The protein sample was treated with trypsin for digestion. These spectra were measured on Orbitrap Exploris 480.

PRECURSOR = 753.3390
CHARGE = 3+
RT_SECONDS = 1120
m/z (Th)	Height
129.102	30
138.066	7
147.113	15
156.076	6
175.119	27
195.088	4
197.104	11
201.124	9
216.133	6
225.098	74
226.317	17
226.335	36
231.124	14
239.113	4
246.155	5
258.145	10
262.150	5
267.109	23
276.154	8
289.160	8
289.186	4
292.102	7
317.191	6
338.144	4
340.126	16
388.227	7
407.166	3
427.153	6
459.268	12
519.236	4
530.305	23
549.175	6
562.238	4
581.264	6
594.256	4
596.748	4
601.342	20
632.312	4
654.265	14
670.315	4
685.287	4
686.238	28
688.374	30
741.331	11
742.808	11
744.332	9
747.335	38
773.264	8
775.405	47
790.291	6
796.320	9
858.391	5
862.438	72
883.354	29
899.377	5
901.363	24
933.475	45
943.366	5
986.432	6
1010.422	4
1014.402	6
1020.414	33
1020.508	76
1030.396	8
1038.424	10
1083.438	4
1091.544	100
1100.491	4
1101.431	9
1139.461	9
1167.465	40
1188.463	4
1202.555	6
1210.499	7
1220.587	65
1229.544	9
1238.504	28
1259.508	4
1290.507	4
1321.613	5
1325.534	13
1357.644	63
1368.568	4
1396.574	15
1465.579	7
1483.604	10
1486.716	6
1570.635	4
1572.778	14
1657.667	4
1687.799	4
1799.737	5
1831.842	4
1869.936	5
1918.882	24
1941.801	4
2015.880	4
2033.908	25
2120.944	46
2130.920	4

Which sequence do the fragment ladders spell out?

The neutral mass calculated from the precursor m/z 753.3390 and charge 3+ is 2256.995 Da.

y ladder (C-terminus first), start = water + proton (19.018):
y1 175.119: +156.101 = R
y2 246.155: +71.036 = A
y3 317.191: +71.036 = A
y4 388.227: +71.036 = A
y5 459.268: +71.041 = A
y6 530.305: +71.037 = A
y7 601.342: +71.037 = A
y8 688.374: +87.032 = S
y9 775.405: +87.031 = S
y10 862.438: +87.033 = S
y11 933.475: +71.037 = A
y12 1020.508: +87.033 = S
y13 1091.544: +71.036 = A
y14 1220.587: +129.043 = E
y15 1357.644: +137.057 = H
y17 1572.778: +215.134 = perhaps K + S (order unknown)
y18 1687.799: +115.021 = D
y20 1831.842: +144.043 = perhaps G + S (order unknown)
y21 1918.882: +87.040 = S
y22 2033.908: +115.026 = D
y23 2120.944: +87.036 = S
Spacing between the final y ion and MH+: 137.06 = H

We read the b series from the N-terminus, starting from a proton (1.007):
b2 225.098: +224.091 = perhaps H + S (order unknown)
b3 340.126: +115.028 = D
b4 427.153: +87.027 = S
b? 686.238: +259.085 = perhaps C(+57.02) + V, or M + Q (order unknown)
b? 773.264: +87.026 = S
b? 901.363: +128.099 = K
b? 1038.424: +137.061 = H
b? 1167.465: +129.041 = E
b? 1238.504: +71.039 = A
b? 1325.534: +87.030 = S
b? 1396.574: +71.040 = A
b? 1483.604: +87.030 = S
b? 1570.635: +87.031 = S
b? 1657.667: +87.032 = S
b? 1799.737: +142.070 = a mass that would fit A + A
b? 1941.801: +142.064 = a mass that would fit A + A
What is left from the last b ion to MH+ less water: 298.19 = an unread stretch

From these steps alone: HSDS<144.043>DSKHEASASSSAAAAAAR.

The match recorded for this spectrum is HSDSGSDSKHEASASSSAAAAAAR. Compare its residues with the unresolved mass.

144.043 Da is GS, whose residues add up to 144.053.
Its calculated mass is 2256.996 Da, and the precursor gives 2256.995.

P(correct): 99%
Assignments: 175.119 is y1+; 197.104 is a2+; 216.133 is internal-SK; 225.098 is b2+; 239.113 is internal-HE-CO; 246.155 is y2+; 267.109 is internal-HE; 317.191 is y3+; 338.144 is internal-HEA; 340.126 is b3+; 388.227 is y4+; 427.153 is b4+; 459.268 is y5+; 530.305 is y6+; 601.342 is y7+; 654.265 is b13-H2O++; 670.315 is y15-H2O++; 686.238 is b7+; 688.374 is y8+; 747.335 is precursor-H2O+++; 773.264 is b8+; 775.405 is y9+; 862.438 is y10+; 883.354 is b9-H2O+; 901.363 is b9+; 933.475 is y11+; 1010.422 is a10+; 1020.414 is b10-H2O+; 1020.508 is y12+; 1038.424 is b10+; 1091.544 is y13+; 1167.465 is b11+; 1220.587 is y14+; 1238.504 is b12+; 1325.534 is b13+; 1357.644 is y15+; 1368.568 is a14+; 1396.574 is b14+; 1483.604 is b15+; 1570.635 is b16+; 1572.778 is y17+; 1657.667 is b17+; 1687.799 is y18+; 1799.737 is b19+; 1831.842 is y20+; 1918.882 is y21+; 1941.801 is b21+; 2033.908 is y22+; 2120.944 is y23+